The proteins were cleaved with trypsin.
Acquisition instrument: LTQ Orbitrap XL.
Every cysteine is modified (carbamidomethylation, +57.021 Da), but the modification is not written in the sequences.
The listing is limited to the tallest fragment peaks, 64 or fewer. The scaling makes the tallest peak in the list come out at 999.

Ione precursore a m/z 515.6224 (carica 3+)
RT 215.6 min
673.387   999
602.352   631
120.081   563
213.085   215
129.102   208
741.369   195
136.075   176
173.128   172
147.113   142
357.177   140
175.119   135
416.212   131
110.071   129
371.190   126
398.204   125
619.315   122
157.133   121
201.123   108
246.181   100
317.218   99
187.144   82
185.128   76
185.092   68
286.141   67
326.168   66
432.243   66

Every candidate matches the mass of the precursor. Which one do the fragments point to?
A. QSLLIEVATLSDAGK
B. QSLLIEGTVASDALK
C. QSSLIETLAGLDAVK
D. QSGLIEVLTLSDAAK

Result: C, QSSLIETLAGLDAVK. Counting the matched b and y ions gives 1 for A, 1 for B, 7 for C and 1 for D.

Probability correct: 0.99
Fragment annotation:
- y7, 673.387
- y6, 602.352
- y1-H2O, 129.102
- b7-H2O, 741.369
- int SL-CO, 173.128
- y1, 147.113
- int AGLD, 357.177
- b4, 416.212
- b4-H2O, 398.204
- int LA-CO, 157.133
- int SL, 201.123
- y2, 246.181
- y3, 317.218
- int LA, 185.128
- int GLD, 286.141
- y4, 432.243